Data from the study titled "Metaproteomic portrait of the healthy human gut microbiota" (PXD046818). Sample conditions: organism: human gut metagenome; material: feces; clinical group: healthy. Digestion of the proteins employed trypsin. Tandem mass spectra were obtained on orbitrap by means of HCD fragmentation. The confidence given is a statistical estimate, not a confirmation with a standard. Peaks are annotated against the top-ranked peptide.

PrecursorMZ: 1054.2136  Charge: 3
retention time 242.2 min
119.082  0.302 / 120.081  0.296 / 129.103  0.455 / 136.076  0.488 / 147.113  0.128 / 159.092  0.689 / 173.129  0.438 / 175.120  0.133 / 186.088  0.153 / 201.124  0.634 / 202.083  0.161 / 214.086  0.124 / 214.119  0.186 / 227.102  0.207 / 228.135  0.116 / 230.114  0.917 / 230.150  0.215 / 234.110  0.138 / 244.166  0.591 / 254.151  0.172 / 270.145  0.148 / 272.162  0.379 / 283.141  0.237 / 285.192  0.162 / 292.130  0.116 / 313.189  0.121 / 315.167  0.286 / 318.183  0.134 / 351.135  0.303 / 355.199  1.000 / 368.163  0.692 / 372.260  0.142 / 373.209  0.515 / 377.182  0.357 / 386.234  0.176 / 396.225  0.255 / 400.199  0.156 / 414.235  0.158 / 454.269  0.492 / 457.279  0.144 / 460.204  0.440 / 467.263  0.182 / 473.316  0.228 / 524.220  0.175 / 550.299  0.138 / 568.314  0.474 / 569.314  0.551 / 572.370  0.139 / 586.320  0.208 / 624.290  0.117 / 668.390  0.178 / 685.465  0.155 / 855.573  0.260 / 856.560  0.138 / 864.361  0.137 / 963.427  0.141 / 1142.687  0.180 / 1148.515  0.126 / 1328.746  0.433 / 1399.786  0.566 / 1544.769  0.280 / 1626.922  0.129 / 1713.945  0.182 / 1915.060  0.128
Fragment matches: {"y1 +K": 147.113, "y2 +P": 244.166, "y3 +K": 372.260, "y4 +T": 473.316, "y6 +LV": 685.465, "y8 +GL": 855.573, "y11 +SAE": 1142.687, "y13 +GE": 1328.746, "y14 +A": 1399.786, "y16 +NI": 1626.922, "y17 +S": 1713.945, "b2 +TQ": 230.114, "b3 +F": 377.182, "b4 +M[+15.9949]": 524.220, "b8": 864.361, "b9 +V": 963.427, "b11 +AN": 1148.515, "y1-H2O": 129.103, "int GVA": 228.135, "int LSN": 315.167, "int NVSL": 414.235, "imm(F)": 120.081}
Likeliest peptide: TQFM[+15.9949]GPEGVANVSLSNIAGESAEGLLVTKPK
Confidence: firm, 99%
Modified residues: oxidation on M4
Calculated mass: 3159.6122 Da
Matched intensity: 34%
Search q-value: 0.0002
Neutral mass: 3159.619 Da